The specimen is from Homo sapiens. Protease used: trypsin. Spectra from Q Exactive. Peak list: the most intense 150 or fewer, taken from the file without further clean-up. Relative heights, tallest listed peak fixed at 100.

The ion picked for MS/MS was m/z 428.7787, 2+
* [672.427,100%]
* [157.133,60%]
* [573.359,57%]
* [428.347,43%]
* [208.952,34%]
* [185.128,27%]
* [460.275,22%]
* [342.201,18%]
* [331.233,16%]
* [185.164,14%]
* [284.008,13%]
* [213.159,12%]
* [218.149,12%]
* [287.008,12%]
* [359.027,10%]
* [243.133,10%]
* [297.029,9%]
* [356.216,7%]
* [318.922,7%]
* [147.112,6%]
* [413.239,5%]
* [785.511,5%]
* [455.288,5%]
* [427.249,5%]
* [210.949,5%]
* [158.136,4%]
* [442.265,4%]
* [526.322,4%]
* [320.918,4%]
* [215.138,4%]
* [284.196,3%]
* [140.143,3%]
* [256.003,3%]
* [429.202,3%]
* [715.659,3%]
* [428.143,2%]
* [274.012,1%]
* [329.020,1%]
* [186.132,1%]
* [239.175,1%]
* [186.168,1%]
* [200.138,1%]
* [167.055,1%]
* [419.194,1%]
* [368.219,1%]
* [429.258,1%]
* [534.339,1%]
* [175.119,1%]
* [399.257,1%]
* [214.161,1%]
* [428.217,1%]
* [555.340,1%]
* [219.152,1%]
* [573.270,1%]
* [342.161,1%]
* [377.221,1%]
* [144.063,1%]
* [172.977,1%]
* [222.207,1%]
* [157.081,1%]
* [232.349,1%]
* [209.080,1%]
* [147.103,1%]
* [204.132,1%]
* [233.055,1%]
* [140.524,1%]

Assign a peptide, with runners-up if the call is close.
ALVLELAK
Confidence: firm
Lower-ranked matches: -

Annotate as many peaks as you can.
147.112 = y1; 157.133 = a2; 158.136 = a2 M+1; 185.128 = b2; 185.164 = int LV-CO; 186.132 = b2 M+1; 186.168 = int LV-CO M+1; 200.138 = y2-H2O; 213.159 = int LV; 214.161 = int LV M+1; 215.138 = int LE-CO; 218.149 = y2; 219.152 = y2 M+1; 243.133 = int LE; 284.196 = b3; 331.233 = y3; 342.201 = int VLE; 356.216 = int LEL; 442.265 = y4-H2O; 455.288 = int LVLE; 460.275 = y4; 526.322 = b5; 573.359 = y5; 672.427 = y6; 785.511 = y7

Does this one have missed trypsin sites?
No.

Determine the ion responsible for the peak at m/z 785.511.
m/z 785.511 is y7: the last 7 residues (LVLELAK), charge 1+.

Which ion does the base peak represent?
The ion y6 gives the peak at m/z 672.427; it corresponds to the last 6 residues (VLELAK), charge 1+.

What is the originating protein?
Inhibin beta E chain (INHBE, P58166), residues 41 to 48.